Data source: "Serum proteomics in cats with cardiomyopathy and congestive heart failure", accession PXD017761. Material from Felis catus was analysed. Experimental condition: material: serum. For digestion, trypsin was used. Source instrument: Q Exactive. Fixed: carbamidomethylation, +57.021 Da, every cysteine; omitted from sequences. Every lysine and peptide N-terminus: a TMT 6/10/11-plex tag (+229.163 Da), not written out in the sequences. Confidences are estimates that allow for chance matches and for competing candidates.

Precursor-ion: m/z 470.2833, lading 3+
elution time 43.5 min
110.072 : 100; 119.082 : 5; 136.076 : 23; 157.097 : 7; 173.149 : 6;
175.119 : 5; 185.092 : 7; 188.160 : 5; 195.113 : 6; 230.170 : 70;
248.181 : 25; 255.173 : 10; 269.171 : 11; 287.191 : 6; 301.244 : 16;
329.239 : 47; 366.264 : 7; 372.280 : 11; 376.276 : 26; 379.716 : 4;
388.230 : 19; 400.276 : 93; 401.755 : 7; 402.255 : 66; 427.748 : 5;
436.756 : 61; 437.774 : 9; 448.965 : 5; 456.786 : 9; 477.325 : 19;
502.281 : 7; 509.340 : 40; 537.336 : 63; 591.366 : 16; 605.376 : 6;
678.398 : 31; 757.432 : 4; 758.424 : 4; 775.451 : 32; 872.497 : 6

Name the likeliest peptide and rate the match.
- VAHPPSNTK, probability 99%

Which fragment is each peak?
376.276 [y1] | 477.325 [y2] | 591.366 [y3] | 678.398 [y4] | 775.451 [y5] | 388.230 [y5(2+)] | 872.497 [y6] | 436.756 [y6(2+)] | 329.239 [b1] | 400.276 [b2] | 537.336 [b3] | 269.171 [b3(2+)] | 758.424 [y5-NH3] | 379.716 [y5-NH3(2+)] | 427.748 [y6-H2O(2+)] | 301.244 [a1] | 372.280 [a2] | 509.340 [a3] | 157.097 [int(PS-CO)] | 185.092 [int(PS)] | 195.113 [int(PP)] | 110.072 [imm(H)] | 230.170 [whole tag]

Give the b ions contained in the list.
b1, b2 and b3.

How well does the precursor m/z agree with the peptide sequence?
Error +2.9 ppm vs. calculated m/z 470.2819.